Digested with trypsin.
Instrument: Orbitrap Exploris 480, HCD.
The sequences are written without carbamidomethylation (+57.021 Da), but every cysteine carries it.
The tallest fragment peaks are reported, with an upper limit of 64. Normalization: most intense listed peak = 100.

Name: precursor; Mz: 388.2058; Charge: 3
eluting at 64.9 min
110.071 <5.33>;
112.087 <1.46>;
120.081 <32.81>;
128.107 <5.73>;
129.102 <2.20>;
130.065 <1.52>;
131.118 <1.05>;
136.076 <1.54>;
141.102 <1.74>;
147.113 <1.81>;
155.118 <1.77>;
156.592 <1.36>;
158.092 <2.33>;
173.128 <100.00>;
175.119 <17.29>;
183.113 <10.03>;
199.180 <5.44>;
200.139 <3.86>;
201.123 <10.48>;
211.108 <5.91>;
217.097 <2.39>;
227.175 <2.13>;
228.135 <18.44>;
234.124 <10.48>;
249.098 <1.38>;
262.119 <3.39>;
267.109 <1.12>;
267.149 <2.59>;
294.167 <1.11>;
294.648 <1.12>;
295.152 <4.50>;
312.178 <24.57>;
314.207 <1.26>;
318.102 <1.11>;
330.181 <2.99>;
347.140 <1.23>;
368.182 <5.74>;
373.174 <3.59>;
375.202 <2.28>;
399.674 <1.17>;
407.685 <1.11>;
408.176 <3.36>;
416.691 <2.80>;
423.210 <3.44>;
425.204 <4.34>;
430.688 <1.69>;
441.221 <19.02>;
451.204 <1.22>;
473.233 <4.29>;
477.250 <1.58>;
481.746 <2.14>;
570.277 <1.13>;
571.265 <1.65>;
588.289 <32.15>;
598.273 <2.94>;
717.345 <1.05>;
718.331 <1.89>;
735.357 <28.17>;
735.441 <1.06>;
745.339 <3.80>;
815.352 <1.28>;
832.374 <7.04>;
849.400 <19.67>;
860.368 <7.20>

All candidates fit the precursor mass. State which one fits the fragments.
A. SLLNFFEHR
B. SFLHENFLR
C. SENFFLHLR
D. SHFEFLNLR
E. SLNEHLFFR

SLLNFFEHR (A). Matched b and y ions stand at 13 for A, 1 for B, 1 for C, 1 for D and 3 for E.

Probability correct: 99%
Identified fragments: 110.071 is immonium H, 112.087 is immonium R-NH3, 120.081 is immonium F, 156.592 is y2++, 158.092 is y1-NH3, 173.128 is a2, 175.119 is y1, 183.113 is b2-H2O, 199.180 is int. LL-CO, 200.139 is int. LN-CO, 201.123 is b2, 227.175 is int. LL, 228.135 is int. LN, 234.124 is int. NF-CO, 249.098 is int. EH-H2O, 262.119 is int. NF, 267.109 is int. EH, 294.167 is y2-H2O, 294.648 is y4++, 295.152 is y2-NH3, 312.178 is y2, 314.207 is b3, 368.182 is y5++, 375.202 is int. LNF, 416.691 is y6-NH3++, 423.210 is y3-H2O, 425.204 is y6++, 441.221 is y3, 473.233 is y7-NH3++, 481.746 is y7++, 570.277 is y4-H2O, 571.265 is y4-NH3, 588.289 is y4, 717.345 is y5-H2O, 718.331 is y5-NH3, 735.357 is y5, 832.374 is y6-NH3, 849.400 is y6